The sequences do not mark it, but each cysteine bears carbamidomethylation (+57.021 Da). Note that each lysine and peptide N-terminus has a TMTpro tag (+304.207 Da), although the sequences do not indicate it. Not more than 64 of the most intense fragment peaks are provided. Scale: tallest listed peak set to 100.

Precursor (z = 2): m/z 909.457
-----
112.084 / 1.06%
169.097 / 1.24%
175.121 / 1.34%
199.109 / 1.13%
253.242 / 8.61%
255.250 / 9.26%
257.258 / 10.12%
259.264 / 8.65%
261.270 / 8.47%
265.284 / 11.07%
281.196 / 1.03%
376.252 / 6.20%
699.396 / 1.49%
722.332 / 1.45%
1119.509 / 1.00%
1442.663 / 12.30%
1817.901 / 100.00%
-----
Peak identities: 175.121 y1 +R, 1119.509 y10, 1442.663 y13 +PPE, 376.252 b1 +A, 699.396 b4 +PPE, 1817.901 prec
Best candidate: APPEPADSLTEACR (weak)

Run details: Source organism: Cricetulus griseus. Digestion protease: trypsin. Instrument for these spectra: timsTOF Pro.